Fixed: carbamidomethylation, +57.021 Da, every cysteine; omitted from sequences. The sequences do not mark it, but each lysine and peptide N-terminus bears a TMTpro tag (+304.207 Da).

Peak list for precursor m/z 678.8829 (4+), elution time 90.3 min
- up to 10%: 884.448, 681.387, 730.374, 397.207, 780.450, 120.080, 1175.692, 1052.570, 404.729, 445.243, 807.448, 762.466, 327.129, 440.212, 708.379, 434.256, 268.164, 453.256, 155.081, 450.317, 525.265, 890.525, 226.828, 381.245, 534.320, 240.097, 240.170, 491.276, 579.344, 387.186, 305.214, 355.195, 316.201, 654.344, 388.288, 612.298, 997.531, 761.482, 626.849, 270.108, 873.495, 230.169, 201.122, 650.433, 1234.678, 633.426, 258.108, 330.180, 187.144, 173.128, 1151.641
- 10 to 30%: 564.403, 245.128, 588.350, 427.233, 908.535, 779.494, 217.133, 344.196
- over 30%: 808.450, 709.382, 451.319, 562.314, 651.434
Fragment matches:
808.45 → b(5)
709.38 → b(4)
451.32 → y(1)
562.31 → b(3)
651.43 → y(3)
564.40 → y(2)
245.13 → int(PF)
588.35 → y(8)++
908.54 → y(5)
779.49 → y(4)
217.13 → int(PF-CO)
344.20 → int(FVP)
681.39 → a(4)
397.21 → int(PGIE)
780.45 → a(5)
120.08 → imm. F
1175.69 → y(8)
1052.57 → b(7)
445.24 → int(PFVT)
762.47 → y(4)-NH3
327.13 → int(GDPG)
434.26 → b(1)
268.16 → int(PGI)
155.08 → int(PG)
525.27 → int(PGIEQ)
890.53 → y(5)-H2O
381.25 → y(4)-H2O++
534.32 → a(3)
240.10 → int(EQ-H2O)
491.28 → b(2)
579.34 → y(8)-H2O++
387.19 → int(TLGD)
305.21 → intact tag
612.30 → int(PGIEQS)
761.48 → y(4)-H2O
270.11 → int(GDP)
201.12 → int(VT)
1234.68 → b(9)-H2O
633.43 → y(3)-H2O
258.11 → int(EQ)
173.13 → int(VT-CO)
1151.64 → b(8)
Peptide call: EGAFVPFVTLGDPGIEQSLK [99%]
Mods: only the fixed ones; Chemical formula: C113[13C]14H200N24[15N]4O36; Share of listed intensity explained: 84%; Cleavages seen: 13 of 19; Observed mass: 2711.502 Da

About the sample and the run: Digested with trypsin. Spectrometer: Orbitrap Fusion Lumos.